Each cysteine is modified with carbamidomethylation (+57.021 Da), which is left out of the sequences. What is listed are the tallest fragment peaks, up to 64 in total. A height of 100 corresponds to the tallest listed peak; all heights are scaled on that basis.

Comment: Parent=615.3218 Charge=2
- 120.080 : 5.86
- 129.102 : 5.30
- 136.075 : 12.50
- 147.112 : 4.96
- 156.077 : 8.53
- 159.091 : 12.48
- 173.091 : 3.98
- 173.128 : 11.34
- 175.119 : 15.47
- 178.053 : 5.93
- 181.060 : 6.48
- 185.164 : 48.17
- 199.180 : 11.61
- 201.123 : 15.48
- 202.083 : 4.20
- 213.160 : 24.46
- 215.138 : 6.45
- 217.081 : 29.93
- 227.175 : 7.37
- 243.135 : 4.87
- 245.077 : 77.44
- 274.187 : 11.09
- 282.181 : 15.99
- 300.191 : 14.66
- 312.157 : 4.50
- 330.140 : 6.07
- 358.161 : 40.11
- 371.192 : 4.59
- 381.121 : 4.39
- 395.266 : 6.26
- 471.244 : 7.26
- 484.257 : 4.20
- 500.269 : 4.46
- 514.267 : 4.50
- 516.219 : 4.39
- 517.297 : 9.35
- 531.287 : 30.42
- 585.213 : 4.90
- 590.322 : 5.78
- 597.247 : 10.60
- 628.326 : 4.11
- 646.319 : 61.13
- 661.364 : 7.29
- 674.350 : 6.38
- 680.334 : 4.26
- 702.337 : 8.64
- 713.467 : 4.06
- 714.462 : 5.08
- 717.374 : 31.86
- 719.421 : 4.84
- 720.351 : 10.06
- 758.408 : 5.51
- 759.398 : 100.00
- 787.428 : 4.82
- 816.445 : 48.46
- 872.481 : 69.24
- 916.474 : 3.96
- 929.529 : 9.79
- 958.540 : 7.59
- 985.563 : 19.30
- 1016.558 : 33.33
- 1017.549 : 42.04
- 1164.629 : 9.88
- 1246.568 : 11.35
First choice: DELLLDQEVR, confident
Chemical formula: C52H88N14O20
Intensity explained: 48%
Bonds covered: 7 of 9
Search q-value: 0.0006
Source protein: 2'-5'-oligoadenylate synthase-like protein 2 (Oasl2, Q9Z2F2)
Protein positions: 51-60
Taxon: Mus musculus
Residues whose order the peaks leave open: D1-E2, Q7-E8
Ion assignments: 175.119 (y1 +R) | 274.187 (y2 +V) | 531.287 (y4 +QE) | 646.319 (y5 +D) | 759.398 (y6 +L) | 872.481 (y7 +L) | 985.563 (y8 +L) | 245.077 (b2 +DE) | 358.161 (b3 +L) | 471.244 (b4 +L) | 217.081 (a2) | 199.180 (internal LL-CO) | 215.138 (internal EL-CO) | 227.175 (internal LL) | 243.135 (internal EL)

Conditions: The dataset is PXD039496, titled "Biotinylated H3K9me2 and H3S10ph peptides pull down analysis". Sample organism: Mus musculus. Mouse spermatogonial stem cells were differentiated in vitro for 48 h by co-culture with testicular somatic cells, and lysates were used for pull-down with biotinylated histone H3 peptides. Unmodified H3, H3K9me2 and H3S10ph peptide baits (three replicates each) were compared to identify modification-specific binding proteins. Sample details: strain: EGFP-SSC cell line; material: spermatogonial stem cell lysate; treatment: H3S10ph peptide bait; time: 48 h differentiation co-culture; extract: biotin-streptavidin peptide pull-down, on-bead digest. The protease used was trypsin. Data were collected on Orbitrap Fusion Lumos. Peaks come from MaxQuant's processed lists, in which most multiply charged fragments are given as 1+.